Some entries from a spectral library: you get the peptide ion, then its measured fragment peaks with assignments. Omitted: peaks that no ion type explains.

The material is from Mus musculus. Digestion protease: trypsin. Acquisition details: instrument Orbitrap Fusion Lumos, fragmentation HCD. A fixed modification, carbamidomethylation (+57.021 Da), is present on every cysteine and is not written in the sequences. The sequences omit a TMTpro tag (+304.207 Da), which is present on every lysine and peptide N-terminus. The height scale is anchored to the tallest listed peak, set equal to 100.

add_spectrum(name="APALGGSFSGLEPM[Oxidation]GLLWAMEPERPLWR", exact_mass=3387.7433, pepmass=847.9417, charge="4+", ms2=[
    (999.508,17,"y16^2+"),
    (968.011,100,"y16-CH4SO^2+ M+1"),
    (967.509,59,"y16-CH4SO^2+"),
    (953.537,12,"y7"),
    (936.505,5,"y7-NH3"),
    (877.464,8,"y14^2+"),
    (858.502,27,"b7"),
    (840.490,39,"b7-H2O"),
    (830.505,14,"a7"),
    (792.416,6,"y12^2+"),
    (771.469,14,"b6"),
    (735.870,11,"y11^2+"),
    (727.438,8,"y5"),
    (714.447,15,"b5"),
    (657.426,40,"b4"),
    (642.831,6,"y10^2+"),
    (571.336,10,"y4"),
    (544.342,80,"b3"),
    (516.345,5,"a3"),
    (415.201,4,"int PM[Oxidation]GL"),
    (376.251,51,"b1"),
    (175.119,18,"y1"),
    (120.081,56,"imm F")
])
ID confidence: 99%

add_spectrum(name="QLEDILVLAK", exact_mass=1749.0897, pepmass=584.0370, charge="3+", ms2=[
    (1016.596,37,"b6"),
    (903.511,64,"b5"),
    (790.426,100,"b4"),
    (734.509,14,"y4"),
    (675.400,8,"b3"),
    (635.441,37,"y3"),
    (546.358,14,"b2"),
    (538.353,17,"y7^2+"),
    (522.357,67,"y2"),
    (451.320,79,"y1"),
    (433.273,14,"b1"),
    (305.214,12,"cleaved tag"),
    (245.077,5,"int ED"),
    (101.071,5,"imm Q")
])
ID confidence: 99%

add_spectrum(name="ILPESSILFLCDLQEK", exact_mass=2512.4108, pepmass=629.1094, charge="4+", ms2=[
    (1096.562,10,"y6"),
    (931.540,21,"b6"),
    (913.529,41,"b6-H2O"),
    (844.502,9,"b5"),
    (821.505,14,"y4"),
    (757.475,17,"b4"),
    (708.422,31,"y3"),
    (691.396,13,"y3-NH3"),
    (690.414,9,"y3-H2O"),
    (580.364,72,"y2"),
    (562.351,10,"y2-H2O"),
    (531.382,100,"b2"),
    (451.319,53,"y1"),
    (418.299,30,"b1"),
    (389.149,25,"int LCD"),
    (345.708,15,"y3-H2O^2+"),
    (305.214,14,"cleaved tag"),
    (281.680,7,"y2-H2O^2+"),
    (276.065,14,"int CD"),
    (261.159,15,"int LF"),
    (233.165,17,"int LF-CO"),
    (227.103,17,"int PE"),
    (201.123,8,"int SI"),
    (120.081,17,"imm F"),
    (101.070,6,"imm Q")
])
ID confidence: 99%

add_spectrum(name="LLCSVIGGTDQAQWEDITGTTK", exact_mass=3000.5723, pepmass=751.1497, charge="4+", ms2=[
    (1354.721,9,"y9"),
    (1336.701,6,"y9-H2O"),
    (1168.638,8,"y8"),
    (1150.626,10,"y8-H2O"),
    (1047.622,12,"b7"),
    (1039.600,10,"y7"),
    (1021.583,9,"y7-H2O"),
    (990.598,34,"b6"),
    (924.570,7,"y6"),
    (877.514,100,"b5"),
    (859.504,23,"b5-H2O"),
    (849.519,17,"a5"),
    (811.485,51,"y5"),
    (793.476,21,"y5-H2O"),
    (778.445,75,"b4"),
    (760.435,66,"b4-H2O"),
    (710.438,65,"y4"),
    (691.414,30,"b3"),
    (653.418,23,"y3"),
    (552.368,62,"y2"),
    (531.383,35,"b2"),
    (451.320,74,"y1"),
    (431.157,14,"int WED"),
    (418.298,50,"b1"),
    (397.240,6,"y5-H2O^2+"),
    (316.130,7,"int WE"),
    (305.214,12,"cleaved tag"),
    (244.093,7,"int DQ"),
    (159.092,17,"imm W")
])
ID confidence: 99%

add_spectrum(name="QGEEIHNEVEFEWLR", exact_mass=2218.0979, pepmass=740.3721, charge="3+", ms2=[
    (1471.737,4,"y11"),
    (1358.651,21,"y10"),
    (1341.625,4,"y10-NH3"),
    (1221.591,77,"y9"),
    (1204.565,14,"y9-NH3"),
    (1107.547,31,"y8"),
    (1089.537,10,"y8-H2O"),
    (998.520,4,"b6"),
    (978.505,39,"y7"),
    (879.438,28,"y6"),
    (873.422,5,"b12^2+"),
    (861.465,59,"b5"),
    (833.467,13,"a5"),
    (750.394,23,"y5"),
    (748.380,100,"b4"),
    (735.361,8,"b10^2+"),
    (734.698,6,"prec-NH3^3+"),
    (720.385,15,"a4"),
    (679.828,18,"y10^2+"),
    (671.313,6,"y10-NH3^2+"),
    (670.842,9,"b9^2+"),
    (621.308,23,"b8^2+"),
    (619.338,28,"b3"),
    (603.327,6,"y4"),
    (591.344,4,"a3"),
    (556.787,21,"b7^2+"),
    (499.765,19,"b6^2+"),
    (490.296,7,"b2"),
    (474.283,19,"y3"),
    (457.256,4,"y3-NH3"),
    (433.273,14,"b1"),
    (305.215,10,"cleaved tag"),
    (288.203,5,"y2"),
    (271.176,4,"y2-NH3"),
    (252.109,10,"int HN"),
    (251.150,5,"int IH"),
    (244.093,4,"int NE"),
    (175.119,27,"y1"),
    (159.092,10,"imm W"),
    (120.081,5,"imm F"),
    (110.071,76,"imm H"),
    (102.055,8,"imm E")
])
ID confidence: 99%

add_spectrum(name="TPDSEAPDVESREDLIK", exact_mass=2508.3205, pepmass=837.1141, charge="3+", ms2=[
    (1052.541,34,"y16^2+"),
    (916.929,18,"b14^2+"),
    (905.454,16,"b6"),
    (834.416,17,"b5"),
    (794.425,14,"y11-NH3^2+"),
    (696.905,29,"y9^2+"),
    (677.487,15,"y3"),
    (618.345,26,"b3"),
    (582.849,26,"y7^2+"),
    (451.321,100,"y1"),
    (406.263,65,"b1"),
    (378.266,12,"a1"),
    (305.215,31,"cleaved tag"),
    (102.055,6,"imm E")
])
ID confidence: 99%